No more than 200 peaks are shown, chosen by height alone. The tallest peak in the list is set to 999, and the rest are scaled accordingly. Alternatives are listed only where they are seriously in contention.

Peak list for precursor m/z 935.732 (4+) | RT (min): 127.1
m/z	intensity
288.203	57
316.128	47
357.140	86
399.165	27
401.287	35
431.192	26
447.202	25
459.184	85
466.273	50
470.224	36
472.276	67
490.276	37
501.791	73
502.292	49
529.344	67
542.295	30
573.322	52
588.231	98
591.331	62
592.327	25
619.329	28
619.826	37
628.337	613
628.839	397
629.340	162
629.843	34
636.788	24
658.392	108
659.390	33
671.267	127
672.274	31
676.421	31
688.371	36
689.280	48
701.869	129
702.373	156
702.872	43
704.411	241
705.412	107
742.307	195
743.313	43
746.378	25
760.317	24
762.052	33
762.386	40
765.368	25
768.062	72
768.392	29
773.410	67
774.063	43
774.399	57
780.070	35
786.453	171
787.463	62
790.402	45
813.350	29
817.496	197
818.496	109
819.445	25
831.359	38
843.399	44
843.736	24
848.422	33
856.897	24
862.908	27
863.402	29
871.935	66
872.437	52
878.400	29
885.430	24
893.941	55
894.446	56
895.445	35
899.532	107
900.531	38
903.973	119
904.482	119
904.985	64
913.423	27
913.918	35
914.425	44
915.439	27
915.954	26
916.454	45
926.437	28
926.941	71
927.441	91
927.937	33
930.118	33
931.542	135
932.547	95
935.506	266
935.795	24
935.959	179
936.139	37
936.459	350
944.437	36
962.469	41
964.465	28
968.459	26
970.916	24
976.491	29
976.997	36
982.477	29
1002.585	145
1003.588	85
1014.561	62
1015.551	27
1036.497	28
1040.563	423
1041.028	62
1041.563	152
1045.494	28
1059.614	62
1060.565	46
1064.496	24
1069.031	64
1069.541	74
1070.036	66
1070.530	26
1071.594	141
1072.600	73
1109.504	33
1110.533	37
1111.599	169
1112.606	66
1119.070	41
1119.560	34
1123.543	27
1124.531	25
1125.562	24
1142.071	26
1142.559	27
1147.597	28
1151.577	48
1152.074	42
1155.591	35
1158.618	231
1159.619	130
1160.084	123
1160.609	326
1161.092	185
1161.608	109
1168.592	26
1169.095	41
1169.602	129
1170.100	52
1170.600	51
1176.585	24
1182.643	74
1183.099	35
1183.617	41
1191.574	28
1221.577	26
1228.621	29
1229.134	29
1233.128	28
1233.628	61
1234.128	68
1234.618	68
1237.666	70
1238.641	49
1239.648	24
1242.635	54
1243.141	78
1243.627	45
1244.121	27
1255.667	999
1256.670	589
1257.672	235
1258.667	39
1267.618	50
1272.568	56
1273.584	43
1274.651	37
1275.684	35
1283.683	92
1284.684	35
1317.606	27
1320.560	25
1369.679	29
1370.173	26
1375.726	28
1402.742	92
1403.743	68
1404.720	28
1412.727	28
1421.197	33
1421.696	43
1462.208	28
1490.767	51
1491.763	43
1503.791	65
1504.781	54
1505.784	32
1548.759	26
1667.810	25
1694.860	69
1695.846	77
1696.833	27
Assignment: RVYATILNAGTNTDGFKEQ(deam)GVTFPSGDIQEQLIR, probability 90% / RVYATILNAGTNTDGFKEQGVTFPSGDIQEQLIR picked at isotope +1, probability 5%
Either deamidation, or the instrument picked a heavier isotope.
Modifications: deamidation on Q19; Elemental formula: C164H259N45O55; Bonds covered: 26 of 33; Order not shown by the fragments: R1-V2, Y3-A4, T11-N12, G15-F16, K17-E18, G20-V21, I33-R34
Matched peaks (top candidate):
  288.203 y2
  357.140 internal PSGD
  401.287 y3
  466.273 b8++
  470.224 internal PSGDI
  472.276 b4-H2O
  490.276 b4
  501.791 b9++
  502.292 b9++ iso1
  529.344 y4
  573.322 b5-H2O
  591.331 b5
  619.329 y11-H2O++
  619.826 y11-NH3++
  628.337 y11++
  628.839 y11++ iso1
  629.340 y11++ iso2
  629.843 y11++ iso3
  658.392 y5
  659.390 y5 iso1
  676.421 a6
  688.371 b13++
  701.869 y12++
  702.373 y12++ iso1
  702.872 y12++ iso2
  704.411 b6
  705.412 b6 iso1
  746.378 b21+++
  780.070 b22+++
  786.453 y6
  787.463 y6 iso1
  817.496 b7
  818.496 b7 iso1
  871.935 y32++++
  899.532 y7
  900.531 y7 iso1
  931.542 b8
  932.547 b8 iso1
  976.491 b18++
  976.997 b18++ iso1
  1002.585 b9
  1003.588 b9 iso1
  1014.561 y8
  1041.028 b19++
  1059.614 b10
  1071.594 y9
  1072.600 y9 iso1
  1110.533 b21-NH3++
  1119.070 b21++
  1125.562 y20++
  1151.577 b32+++
  1158.618 y10
  1159.619 y10 iso1
  1160.609 b22-H2O++
  1161.092 b22-NH3++
  1169.602 b22++
  1170.100 b22++ iso1
  1170.600 b22++ iso2
  1183.099 y21++
  1233.628 y22++
  1234.128 y22++ iso1
  1237.666 y11-H2O
  1238.641 y11-NH3
  1239.648 y11-NH3 iso1
  1255.667 y11
  1256.670 y11 iso1
  1257.672 y11 iso2
  1258.667 y11 iso3
  1369.679 y25++
  1370.173 y25++ iso1
  1375.726 b13
  1402.742 y12
  1403.743 y12 iso1
  1421.197 b27++
  1421.696 b27++ iso1
  1462.208 y27++
  1490.767 b14
  1491.763 b14 iso1
  1503.791 y13
  1694.860 b16

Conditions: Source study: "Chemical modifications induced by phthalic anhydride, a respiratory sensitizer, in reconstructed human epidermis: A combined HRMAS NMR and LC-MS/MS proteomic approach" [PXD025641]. This one is from Homo sapiens. Experimental condition: material: reconstructed human epidermis. Digestion was done with trypsin. Which instrument? Q Exactive HF.